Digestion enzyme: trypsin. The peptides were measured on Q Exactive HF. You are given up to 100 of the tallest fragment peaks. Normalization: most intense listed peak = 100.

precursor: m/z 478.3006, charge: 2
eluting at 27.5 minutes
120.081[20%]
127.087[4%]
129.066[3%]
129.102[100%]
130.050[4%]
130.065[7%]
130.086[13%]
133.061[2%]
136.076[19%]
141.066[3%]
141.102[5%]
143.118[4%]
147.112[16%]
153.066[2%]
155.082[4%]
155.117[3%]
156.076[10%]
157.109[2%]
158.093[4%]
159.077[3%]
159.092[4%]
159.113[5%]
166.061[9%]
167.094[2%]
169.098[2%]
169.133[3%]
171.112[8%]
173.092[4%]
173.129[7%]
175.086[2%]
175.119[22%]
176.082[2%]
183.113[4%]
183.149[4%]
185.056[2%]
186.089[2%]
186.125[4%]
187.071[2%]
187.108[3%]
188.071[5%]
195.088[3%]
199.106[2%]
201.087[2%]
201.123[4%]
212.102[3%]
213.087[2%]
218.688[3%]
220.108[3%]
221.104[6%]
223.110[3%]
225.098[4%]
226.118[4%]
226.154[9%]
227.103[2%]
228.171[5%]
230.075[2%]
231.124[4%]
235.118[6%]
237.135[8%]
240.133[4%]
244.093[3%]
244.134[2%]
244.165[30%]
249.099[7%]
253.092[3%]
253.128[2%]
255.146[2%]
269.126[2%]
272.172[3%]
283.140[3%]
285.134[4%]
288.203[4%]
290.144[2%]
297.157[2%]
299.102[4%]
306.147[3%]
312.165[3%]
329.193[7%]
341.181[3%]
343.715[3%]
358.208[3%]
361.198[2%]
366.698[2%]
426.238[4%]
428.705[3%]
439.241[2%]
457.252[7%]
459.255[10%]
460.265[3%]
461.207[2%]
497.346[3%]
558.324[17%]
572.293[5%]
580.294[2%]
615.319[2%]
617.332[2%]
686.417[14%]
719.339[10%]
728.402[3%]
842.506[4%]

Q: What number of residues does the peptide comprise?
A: It contains 9 residues.

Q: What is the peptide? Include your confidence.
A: LGVKVTNPK
Chance of being right: 0.99

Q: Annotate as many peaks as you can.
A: y1-H2O 129.102; y1-NH3 130.086; a2 143.118; y1 147.112; b2 171.112; y2-H2O 226.154; y2 244.165; y3-NH3 341.181; y6^2 343.715; y3 358.208; y4 459.255; b5 497.346; y5 558.324; y6 686.417; y8 842.506

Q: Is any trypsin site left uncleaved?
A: 1 left uncut: after K4.

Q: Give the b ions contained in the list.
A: b2 and b5.

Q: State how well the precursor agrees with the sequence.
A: We calculate m/z 478.3004, so the error is +0.5 ppm.

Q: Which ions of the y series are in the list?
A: y1, y2, y3, y4, y5, y6 and y8.